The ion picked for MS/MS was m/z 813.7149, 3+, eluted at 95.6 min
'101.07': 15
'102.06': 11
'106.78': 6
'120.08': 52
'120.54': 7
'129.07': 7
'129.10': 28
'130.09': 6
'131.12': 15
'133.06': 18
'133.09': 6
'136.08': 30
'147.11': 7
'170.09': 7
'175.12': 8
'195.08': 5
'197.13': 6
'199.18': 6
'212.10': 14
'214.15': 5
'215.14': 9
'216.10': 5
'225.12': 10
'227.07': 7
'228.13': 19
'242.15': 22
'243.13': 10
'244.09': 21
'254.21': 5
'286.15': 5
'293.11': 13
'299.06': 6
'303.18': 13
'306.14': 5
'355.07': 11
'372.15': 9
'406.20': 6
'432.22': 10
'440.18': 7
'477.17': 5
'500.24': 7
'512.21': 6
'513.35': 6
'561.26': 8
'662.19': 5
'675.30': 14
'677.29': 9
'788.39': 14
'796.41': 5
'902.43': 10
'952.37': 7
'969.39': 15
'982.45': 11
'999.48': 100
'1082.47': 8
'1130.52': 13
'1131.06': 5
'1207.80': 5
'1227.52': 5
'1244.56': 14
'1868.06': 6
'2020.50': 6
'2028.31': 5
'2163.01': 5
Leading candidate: DQQSAFYEILNMPNLNEEQR
Match confidence: 0.99
Could also be: none
Theoretical neutral mass: 2438.1172 Da; Precursor error: +2.3 ppm; Explained intensity: 69%; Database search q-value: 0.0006; Source protein: Immunoglobulin G-binding protein A (spa, P38507); Location: 103-122; Neutral mass: 2438.123 Da; Residues the ladder does not order: D1-Q2, S4-F6, Y7-E8
Peak assignments: [(175.12, "y1"), (303.18, "y2"), (432.22, "y3"), (561.26, "y4"), (675.30, "y5"), (788.39, "y6"), (902.43, "y7"), (999.48, "y8"), (500.24, "y8(2+)"), (1130.52, "y9"), (1244.56, "y10"), (244.09, "b2"), (372.15, "b3"), (677.29, "b6"), (969.39, "b8"), (1082.47, "b9"), (286.15, "y2-NH3"), (982.45, "y8-NH3"), (227.07, "b2-NH3"), (512.21, "b5-H2O"), (952.37, "b8-NH3"), (216.10, "a2"), (212.10, "internal PN"), (215.14, "internal EI-CO"), (225.12, "internal EI-H2O"), (228.13, "internal LN"), (243.13, "internal EI"), (293.11, "internal YE"), (306.14, "internal SAF"), (406.20, "internal YEI"), (440.18, "internal FYE"), (101.07, "Q immonium"), (102.06, "E immonium"), (120.08, "F immonium"), (136.08, "Y immonium")]

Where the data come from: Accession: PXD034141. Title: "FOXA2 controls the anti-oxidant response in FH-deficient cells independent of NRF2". The sample under study is from Mus musculus. Experimental condition: strain: Fh1fl/fl cell line; material: cells; genotype: wild type (Fh1 floxed); time: 48 hours culture; extract: RIME immunoprecipitation, on-bead tryptic digest. Digestion: trypsin. Peptides were fragmented with HCD and the spectra were recorded on Q Exactive HF.